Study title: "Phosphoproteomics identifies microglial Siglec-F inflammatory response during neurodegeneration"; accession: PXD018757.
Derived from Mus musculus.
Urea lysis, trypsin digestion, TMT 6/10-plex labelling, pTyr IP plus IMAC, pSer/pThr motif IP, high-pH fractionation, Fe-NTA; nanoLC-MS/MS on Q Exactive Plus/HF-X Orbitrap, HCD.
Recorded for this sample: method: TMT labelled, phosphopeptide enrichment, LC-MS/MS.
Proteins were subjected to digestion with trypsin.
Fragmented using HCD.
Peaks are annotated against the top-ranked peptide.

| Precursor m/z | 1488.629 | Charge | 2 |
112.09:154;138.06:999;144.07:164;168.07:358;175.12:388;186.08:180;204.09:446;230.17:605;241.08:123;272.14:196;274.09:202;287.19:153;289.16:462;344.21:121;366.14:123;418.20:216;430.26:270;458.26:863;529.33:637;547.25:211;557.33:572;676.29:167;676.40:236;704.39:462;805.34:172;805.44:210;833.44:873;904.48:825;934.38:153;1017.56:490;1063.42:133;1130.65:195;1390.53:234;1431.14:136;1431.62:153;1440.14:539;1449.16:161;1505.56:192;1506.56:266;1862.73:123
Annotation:
112.09 imm R-17
175.12 y1
230.17 tag ion
272.14 y2-17
287.19 b1
289.16 y2
344.21 b2
418.20 y3
430.26 a3
458.26 b3
529.33 a4
547.25 y4
557.33 b4
676.29 y5
676.40 a5
704.39 b5
805.34 y6
805.44 a6
833.44 b6
904.48 b7
934.38 y7
1017.56 b8
1063.42 y8
1130.65 b9
1390.53 y11-98
1505.56 y12-98
1506.56 y12-98 13C
Call: [TMT6plex]-GGNVFEALIQDDS[Phospho]EEEEEEEENR, 0.99
Modifications: a TMT 6/10/11-plex tag on the N-terminus and phosphorylation on S13
Formula: C116[13C]4H184N30[15N]O55P
Share of listed intensity explained: 72%
Bonds covered: 17 of 22
Taxon: Mus musculus
Residues whose order the peaks leave open: Q10-E15